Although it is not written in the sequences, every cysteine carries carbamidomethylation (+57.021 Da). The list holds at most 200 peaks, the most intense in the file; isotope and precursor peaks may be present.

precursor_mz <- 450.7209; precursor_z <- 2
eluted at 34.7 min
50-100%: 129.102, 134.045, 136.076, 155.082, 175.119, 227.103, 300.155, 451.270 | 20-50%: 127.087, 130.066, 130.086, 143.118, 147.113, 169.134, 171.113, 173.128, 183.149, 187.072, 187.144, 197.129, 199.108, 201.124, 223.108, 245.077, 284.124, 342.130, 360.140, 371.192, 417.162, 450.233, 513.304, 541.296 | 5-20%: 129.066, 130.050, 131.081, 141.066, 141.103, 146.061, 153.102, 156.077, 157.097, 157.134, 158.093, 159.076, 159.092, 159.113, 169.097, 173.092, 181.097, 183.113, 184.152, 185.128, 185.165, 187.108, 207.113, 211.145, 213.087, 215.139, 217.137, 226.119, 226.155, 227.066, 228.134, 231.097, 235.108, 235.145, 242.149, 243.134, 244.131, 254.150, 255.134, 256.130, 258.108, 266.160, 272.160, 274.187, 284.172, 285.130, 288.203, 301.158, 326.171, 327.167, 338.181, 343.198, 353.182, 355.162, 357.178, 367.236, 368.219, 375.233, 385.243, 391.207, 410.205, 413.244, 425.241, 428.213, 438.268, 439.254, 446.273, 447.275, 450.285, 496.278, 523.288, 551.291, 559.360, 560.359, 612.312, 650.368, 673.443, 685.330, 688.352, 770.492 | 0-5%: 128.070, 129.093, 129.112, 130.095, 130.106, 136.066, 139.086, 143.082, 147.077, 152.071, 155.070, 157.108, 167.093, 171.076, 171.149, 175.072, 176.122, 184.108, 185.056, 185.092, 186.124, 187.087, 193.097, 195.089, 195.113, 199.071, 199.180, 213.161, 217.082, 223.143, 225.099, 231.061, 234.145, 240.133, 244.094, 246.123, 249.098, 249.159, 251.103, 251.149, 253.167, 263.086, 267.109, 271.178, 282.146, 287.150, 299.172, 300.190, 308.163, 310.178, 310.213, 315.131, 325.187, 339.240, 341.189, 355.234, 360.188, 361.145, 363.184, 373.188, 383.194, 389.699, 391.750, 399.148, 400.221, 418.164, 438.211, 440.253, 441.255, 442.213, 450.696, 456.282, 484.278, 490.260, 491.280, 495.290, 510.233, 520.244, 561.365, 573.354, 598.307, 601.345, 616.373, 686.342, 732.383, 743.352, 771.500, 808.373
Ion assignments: y(1) +D at 134.045; y(2) +E at 263.086; y(3) +P at 360.140; y(4) +G at 417.162; b(2) +LG at 171.113; b(3) +E at 300.155; b(4) +L at 413.244; b(5) +A at 484.278; b(6) +G at 541.296; y(2)-H2O at 245.077; y(3)-H2O at 342.130; y(4)-H2O at 399.148; b(2)-H2O at 153.102; b(3)-H2O at 282.146; b(6)-H2O at 523.288; a(2) at 143.118; a(3) at 272.160; a(4) at 385.243; a(5) at 456.282; a(6) at 513.304; internal-AGP at 226.119; internal-LAG at 242.149; internal-GPE at 284.124; internal-AGPE at 355.162; internal-GELA at 371.192; internal-GPE 13C at 285.130; b(3) 13C at 301.158; y(3) 13C at 361.145; y(4) 13C at 418.164
Proposed peptide: LGELAGPED (high, 98%)
Mods: none | Molecular formula: C38H61N9O16 | Calculated monoisotopic mass: 899.4236 Da | Bond coverage: 7 of 8 | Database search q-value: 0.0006 | Source protein: Filensin (BFSP1, Q12934) | Location: 78-86 | Neutral mass: 899.427 Da

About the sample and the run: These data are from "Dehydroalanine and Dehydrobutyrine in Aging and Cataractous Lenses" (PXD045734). The sample originates from Homo sapiens. Conditions of this sample: material: lens fiber cells; extract: urea-insoluble fraction; lens region: cortex. The enzyme used for digestion was trypsin. Instrument: Q Exactive; fragmentation: HCD.